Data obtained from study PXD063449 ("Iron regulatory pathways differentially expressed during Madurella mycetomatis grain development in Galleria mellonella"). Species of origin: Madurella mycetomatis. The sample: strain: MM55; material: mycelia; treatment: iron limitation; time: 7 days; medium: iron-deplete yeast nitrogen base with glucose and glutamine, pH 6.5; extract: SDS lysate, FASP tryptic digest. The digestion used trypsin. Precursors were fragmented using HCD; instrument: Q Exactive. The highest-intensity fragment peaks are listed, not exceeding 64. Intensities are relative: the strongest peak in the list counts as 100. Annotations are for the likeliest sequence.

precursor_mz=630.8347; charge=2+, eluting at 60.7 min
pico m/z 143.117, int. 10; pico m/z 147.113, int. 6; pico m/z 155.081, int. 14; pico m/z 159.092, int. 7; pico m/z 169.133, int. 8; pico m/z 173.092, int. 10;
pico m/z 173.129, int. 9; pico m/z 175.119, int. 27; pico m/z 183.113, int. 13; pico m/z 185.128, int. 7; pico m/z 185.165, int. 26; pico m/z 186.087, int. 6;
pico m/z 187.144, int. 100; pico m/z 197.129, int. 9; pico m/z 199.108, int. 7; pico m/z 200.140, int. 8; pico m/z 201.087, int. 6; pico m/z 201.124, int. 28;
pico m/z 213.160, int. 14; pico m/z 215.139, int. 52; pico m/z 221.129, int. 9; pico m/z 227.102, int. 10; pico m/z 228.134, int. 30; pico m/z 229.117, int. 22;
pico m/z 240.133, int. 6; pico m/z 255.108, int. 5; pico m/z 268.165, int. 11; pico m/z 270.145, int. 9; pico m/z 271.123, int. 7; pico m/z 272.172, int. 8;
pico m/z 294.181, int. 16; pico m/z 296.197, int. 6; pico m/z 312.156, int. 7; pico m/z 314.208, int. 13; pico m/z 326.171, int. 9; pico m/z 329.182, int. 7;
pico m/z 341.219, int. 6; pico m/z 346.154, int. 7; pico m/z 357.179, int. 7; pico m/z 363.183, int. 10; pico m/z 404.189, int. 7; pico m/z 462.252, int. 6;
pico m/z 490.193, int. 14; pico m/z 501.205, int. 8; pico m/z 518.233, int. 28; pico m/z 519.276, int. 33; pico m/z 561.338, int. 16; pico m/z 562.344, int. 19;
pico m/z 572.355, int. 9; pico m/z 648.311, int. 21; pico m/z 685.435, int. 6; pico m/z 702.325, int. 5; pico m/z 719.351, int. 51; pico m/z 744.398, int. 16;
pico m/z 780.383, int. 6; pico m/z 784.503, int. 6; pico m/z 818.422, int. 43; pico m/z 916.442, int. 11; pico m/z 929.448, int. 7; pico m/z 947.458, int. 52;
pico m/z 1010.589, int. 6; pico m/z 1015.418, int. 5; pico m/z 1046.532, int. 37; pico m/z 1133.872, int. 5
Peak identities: 363.183 -> y3 +MRG; 462.252 -> y4 +V; 519.276 -> y5 +G; 648.311 -> y6 +E; 719.351 -> y7 +A; 818.422 -> y8 +V; 947.458 -> y9 +E; 1046.532 -> y10 +V; 215.139 -> b2 +TL; 314.208 -> b3 +V; 346.154 -> y3-NH3; 702.325 -> y7-NH3; 929.448 -> y9-H2O; 197.129 -> b2-H2O; 296.197 -> b3-H2O; 187.144 -> a2; 173.092 -> int AE-CO; 185.165 -> int LV-CO; 201.087 -> int AE; 201.124 -> int VE-CO; 213.160 -> int LV; 229.117 -> int VE; 357.179 -> int VAEG
Peptide call: TLVEVAEGVMRG (0.99)
PTMs: none | Matched intensity: 57% | Backbone bonds with an ion: 8 of 11 | Measured neutral mass: 1259.655 Da | Residues the ladder does not order: T1-L2, M10-G12